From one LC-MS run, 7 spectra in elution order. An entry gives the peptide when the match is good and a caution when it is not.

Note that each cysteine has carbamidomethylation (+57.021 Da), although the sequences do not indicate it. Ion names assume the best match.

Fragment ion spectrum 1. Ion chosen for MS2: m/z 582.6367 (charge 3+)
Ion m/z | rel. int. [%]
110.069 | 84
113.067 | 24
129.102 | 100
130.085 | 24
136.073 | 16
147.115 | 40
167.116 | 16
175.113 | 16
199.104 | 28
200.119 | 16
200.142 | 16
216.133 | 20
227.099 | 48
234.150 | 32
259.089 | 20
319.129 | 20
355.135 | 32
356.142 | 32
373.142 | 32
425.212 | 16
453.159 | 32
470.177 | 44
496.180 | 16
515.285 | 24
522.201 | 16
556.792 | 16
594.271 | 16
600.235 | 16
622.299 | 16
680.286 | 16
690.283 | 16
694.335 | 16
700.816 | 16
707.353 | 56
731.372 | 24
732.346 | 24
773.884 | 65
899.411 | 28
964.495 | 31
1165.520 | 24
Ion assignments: 129.102 is y1-18, 773.884 is y13^2, 707.353 is y6, 147.115 is y1, 964.495 is y8, 130.085 is y1-17, 515.285 is int KEEK, 216.133 is y2-18, 200.142 is b2
Candidate peptides:
1. AKPEENIKEEKTDSK (likely, 80%)

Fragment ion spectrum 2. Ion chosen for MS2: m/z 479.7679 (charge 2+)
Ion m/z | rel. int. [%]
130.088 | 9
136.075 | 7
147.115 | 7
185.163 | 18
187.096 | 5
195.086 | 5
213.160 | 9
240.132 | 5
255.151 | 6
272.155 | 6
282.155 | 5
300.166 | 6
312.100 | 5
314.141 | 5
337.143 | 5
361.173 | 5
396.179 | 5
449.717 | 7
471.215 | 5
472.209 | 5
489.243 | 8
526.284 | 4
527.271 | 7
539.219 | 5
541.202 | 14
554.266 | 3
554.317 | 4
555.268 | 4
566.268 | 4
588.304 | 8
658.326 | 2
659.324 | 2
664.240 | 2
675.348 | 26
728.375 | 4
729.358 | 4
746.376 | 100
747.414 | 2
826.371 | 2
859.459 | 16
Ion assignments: 746.376 is y7, 675.348 is y6, 185.163 is a2, 859.459 is y8, 213.160 is b2, 588.304 is y5, 489.243 is y4, 472.209 is y4-17, 728.375 is y7-18, 729.358 is y7-17, 658.326 is y6-17
Candidate peptides:
1. VLASVQEGR (probable, 95%)
Modified residues: none; Chemical formula: C40H71N13O14; Calculated mass: 957.5243 Da; Mass error: -3.2 ppm; Source protein: Retinoic acid receptor responder 1 (RARRES1, U3KM66)

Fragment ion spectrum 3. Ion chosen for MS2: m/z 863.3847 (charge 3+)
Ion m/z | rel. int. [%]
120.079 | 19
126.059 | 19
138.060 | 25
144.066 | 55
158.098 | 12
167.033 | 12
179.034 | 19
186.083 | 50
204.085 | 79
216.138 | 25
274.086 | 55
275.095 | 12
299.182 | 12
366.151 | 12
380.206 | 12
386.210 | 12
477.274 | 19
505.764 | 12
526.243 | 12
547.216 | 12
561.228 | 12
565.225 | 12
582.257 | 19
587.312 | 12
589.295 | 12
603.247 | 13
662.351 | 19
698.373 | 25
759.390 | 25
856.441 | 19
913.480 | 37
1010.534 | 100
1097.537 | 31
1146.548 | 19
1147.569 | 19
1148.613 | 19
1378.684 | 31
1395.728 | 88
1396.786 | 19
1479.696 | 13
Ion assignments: no ion series assigned
Candidate peptides: unidentified

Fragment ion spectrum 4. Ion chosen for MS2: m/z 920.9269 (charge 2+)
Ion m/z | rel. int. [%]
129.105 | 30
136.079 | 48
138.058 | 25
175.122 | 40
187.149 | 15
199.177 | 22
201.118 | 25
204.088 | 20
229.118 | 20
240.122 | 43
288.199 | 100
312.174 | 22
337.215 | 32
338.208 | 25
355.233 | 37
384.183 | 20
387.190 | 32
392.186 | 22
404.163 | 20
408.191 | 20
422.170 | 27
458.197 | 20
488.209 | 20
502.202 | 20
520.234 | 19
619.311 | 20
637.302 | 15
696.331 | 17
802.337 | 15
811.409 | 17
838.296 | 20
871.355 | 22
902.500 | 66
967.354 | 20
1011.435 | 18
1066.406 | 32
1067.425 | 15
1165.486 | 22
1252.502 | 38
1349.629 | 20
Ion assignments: no ion series assigned
Candidate peptides: unassigned

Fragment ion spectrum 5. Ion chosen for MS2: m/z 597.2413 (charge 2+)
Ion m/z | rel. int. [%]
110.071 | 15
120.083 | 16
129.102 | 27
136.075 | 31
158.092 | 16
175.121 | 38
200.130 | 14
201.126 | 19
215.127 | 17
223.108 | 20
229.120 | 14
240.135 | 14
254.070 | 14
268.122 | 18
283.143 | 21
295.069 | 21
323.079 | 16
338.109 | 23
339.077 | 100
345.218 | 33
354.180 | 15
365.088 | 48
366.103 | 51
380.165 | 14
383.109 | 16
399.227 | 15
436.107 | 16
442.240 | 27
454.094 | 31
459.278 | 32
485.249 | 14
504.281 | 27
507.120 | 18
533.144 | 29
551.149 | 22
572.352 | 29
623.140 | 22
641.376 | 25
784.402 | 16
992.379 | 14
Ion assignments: no ion series assigned
Candidate peptides: no confident match

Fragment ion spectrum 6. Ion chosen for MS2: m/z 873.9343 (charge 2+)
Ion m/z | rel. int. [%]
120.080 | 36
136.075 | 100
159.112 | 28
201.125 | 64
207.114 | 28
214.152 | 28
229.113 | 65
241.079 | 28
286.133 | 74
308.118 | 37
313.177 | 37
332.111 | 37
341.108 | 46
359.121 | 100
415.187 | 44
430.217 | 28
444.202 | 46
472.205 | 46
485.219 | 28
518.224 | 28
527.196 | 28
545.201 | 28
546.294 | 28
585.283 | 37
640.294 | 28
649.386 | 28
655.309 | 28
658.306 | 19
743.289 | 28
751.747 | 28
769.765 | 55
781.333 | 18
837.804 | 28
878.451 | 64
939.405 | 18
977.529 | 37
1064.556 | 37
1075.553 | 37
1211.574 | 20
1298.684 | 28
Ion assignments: 136.075 is immonium Y, 286.133 is b3, 229.113 is b2, 201.125 is a2, 878.451 is y8, 977.529 is y9, 1064.556 is y10, 120.080 is immonium F, 1298.684 is y12, 518.224 is b5-18, 649.386 is y5
Candidate peptides:
1. DIGYSFSVGGDEIIFK (probable, 90%)
Modified residues: none; Chemical formula: C81H119N17O26; Calculated mass: 1745.8512 Da; Mass error: +1.6 ppm; Source protein: C-reactive protein (CRP, P02742)

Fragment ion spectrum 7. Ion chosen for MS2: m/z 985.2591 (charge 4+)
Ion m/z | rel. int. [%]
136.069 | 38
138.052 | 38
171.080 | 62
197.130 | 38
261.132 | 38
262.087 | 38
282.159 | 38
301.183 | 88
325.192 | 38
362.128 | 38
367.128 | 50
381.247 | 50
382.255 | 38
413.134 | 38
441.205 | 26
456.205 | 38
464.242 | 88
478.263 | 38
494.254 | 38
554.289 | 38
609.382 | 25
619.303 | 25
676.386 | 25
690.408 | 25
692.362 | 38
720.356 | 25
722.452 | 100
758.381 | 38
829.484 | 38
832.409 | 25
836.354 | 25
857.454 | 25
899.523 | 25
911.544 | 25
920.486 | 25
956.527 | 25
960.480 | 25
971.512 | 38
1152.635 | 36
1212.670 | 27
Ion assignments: 722.452 is b7, 464.242 is y4, 301.183 is y3, 381.247 is int PLGL, 282.159 is y5^2, 692.362 is y6, 920.486 is y8
Candidate peptides:
1. KNPLGLVPVLEDSKGQVVYESVITCEYLDEVYPGK (possible, 60%)

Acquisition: This sample is of Oryctolagus cuniculus origin. Pooled seminal plasma was resolved by 1D SDS-PAGE into 5 slices, in-gel trypsin digested, and analysed by nano-LC (C18, 30 min gradient) on a TripleTOF 5600 in data-dependent acquisition for a spectral library. Proteins were digested with trypsin. MS/MS acquired on TripleTOF 5600.